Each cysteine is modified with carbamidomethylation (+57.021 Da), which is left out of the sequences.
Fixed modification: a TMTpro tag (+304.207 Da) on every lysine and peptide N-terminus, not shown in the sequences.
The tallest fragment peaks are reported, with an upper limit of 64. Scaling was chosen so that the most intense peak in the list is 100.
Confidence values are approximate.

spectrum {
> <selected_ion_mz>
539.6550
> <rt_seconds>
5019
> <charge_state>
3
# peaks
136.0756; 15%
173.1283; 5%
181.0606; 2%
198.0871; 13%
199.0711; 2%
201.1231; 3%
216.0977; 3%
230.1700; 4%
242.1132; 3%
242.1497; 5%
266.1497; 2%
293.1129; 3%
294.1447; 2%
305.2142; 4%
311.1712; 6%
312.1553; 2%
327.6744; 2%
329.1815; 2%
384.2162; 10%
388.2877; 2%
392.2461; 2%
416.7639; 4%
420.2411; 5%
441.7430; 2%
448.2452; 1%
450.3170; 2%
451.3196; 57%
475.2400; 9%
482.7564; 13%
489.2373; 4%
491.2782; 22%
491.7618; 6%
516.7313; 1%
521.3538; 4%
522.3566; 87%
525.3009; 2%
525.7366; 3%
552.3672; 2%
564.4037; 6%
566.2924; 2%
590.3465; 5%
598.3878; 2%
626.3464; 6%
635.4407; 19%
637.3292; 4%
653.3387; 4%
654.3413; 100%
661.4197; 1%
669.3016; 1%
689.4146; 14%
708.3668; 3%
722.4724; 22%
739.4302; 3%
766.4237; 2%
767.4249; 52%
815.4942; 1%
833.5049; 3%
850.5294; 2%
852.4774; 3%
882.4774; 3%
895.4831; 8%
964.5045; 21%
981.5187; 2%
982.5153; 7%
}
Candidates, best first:
- DAYLQSLAK, near certain
Chemical formula: C61[13C]14H123N13[15N]4O21; Monoisotopic mass: 1615.9431 Da; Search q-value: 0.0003; Taxon: Homo sapiens; Precursor neutral mass: 1615.943 Da; Order taken from the database: none
Labelled peaks:
654.3413 b(3)
522.3566 y(2)
451.3196 y(1)
767.4249 b(4)
722.4724 y(4)
491.2782 b(2)
964.5045 b(6)-H2O
635.4407 y(3)
136.0756 imm. Y
198.0871 int(QS-H2O)
895.4831 b(5)
982.5153 b(6)
626.3464 a(3)
311.1712 int(LQS-H2O)
242.1497 int(LQ)
420.2411 b(1)
173.1283 int(SL-CO)
305.2142 intact tag
416.7639 y(5)-H2O^2+
739.4302 a(4)
201.1231 int(SL)
216.0977 int(QS)
833.5049 y(5)-NH3
850.5294 y(5)
329.1815 int(LQS)
392.2461 a(1)

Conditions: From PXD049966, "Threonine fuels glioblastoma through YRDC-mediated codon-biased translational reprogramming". Sample source (organism): Homo sapiens. Experimental condition: strain: GSC456; material: glioblastoma stem cells; health: glioblastoma; fraction: 04. For digestion, trypsin was used. The fragmentation method was HCD, and the measurements were made on Orbitrap Fusion Lumos.